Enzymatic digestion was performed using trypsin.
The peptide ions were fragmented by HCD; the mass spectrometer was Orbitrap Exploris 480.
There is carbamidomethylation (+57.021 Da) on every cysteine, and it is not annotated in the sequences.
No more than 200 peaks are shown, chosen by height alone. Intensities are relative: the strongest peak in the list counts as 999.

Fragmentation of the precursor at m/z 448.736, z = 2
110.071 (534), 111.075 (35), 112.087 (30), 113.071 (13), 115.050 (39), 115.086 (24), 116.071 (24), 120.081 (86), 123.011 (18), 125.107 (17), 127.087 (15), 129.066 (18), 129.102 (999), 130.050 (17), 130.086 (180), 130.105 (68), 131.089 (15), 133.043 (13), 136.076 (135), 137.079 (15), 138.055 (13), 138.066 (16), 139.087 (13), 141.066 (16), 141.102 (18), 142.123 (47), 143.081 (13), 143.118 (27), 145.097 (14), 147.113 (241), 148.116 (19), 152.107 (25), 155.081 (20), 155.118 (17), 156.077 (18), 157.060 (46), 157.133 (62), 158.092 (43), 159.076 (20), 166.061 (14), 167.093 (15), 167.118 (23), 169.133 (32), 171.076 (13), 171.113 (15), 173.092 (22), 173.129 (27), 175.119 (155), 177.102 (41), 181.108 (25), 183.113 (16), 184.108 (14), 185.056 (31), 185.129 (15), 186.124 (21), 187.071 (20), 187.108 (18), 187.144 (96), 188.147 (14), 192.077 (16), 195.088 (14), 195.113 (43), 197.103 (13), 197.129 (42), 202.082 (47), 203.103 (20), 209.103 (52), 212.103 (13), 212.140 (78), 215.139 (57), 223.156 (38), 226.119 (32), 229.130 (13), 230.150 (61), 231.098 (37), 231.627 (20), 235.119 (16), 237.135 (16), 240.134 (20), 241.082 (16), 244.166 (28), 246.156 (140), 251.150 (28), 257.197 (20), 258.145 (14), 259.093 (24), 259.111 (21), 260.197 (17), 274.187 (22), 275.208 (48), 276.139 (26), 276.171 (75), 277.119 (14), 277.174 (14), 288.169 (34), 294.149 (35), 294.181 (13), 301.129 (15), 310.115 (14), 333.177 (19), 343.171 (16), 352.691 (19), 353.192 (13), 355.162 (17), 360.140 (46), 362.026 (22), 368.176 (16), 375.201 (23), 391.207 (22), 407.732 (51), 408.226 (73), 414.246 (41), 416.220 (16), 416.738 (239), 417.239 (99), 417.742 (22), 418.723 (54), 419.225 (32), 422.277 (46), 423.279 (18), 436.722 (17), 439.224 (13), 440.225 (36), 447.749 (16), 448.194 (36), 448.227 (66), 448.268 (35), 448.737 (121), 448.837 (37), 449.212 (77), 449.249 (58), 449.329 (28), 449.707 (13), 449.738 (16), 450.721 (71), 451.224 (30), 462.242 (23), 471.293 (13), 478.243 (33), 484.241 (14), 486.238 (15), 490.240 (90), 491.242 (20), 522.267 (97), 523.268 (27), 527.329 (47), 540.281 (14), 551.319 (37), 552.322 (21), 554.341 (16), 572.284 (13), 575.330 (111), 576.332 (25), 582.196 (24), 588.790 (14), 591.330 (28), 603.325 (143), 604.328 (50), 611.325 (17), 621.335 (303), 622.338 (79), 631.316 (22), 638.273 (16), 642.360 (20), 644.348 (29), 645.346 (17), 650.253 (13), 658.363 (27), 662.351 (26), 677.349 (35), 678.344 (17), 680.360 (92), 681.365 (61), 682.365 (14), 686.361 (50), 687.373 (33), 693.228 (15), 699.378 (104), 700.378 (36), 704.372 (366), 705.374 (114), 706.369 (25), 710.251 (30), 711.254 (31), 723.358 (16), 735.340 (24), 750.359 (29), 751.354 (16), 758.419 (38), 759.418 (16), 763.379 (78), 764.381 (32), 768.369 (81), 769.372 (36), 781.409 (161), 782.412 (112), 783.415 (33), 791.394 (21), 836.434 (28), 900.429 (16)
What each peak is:
  175.119 y(1)
  246.156 y(2)
  621.335 y(5)
  768.369 y(6)
  276.139 b(2)
  375.201 b(3)
  522.267 b(4)
  158.092 y(1)-NH3
  229.130 y(2)-NH3
  603.325 y(5)-H2O
  704.372 y(6)-CH4SO
  750.359 y(6)-H2O
  212.140 b(2)-CH4SO
  259.111 b(2)-NH3
  416.738 parent-CH4SO^2
  440.225 parent-NH3^2
  448.737 parent^2
  112.087 imm R-NH3
  120.081 imm F
  417.239 parent-CH4SO^2+i
  417.742 parent-CH4SO^2+2i
  523.268 b(4)+i
  604.328 y(5)-H2O+i
  622.338 y(5)+i
  705.374 y(6)-CH4SO+i
  769.372 y(6)+i
Assignment: KM(ox)VFEAR (high)
Modified residues: oxidation on M2
Molecular formula: C39H65N11O11S
Calculated mass: 895.4586 Da
Matched intensity: 25%
Cleavages seen: 6 of 6
Stretches of unproven order: none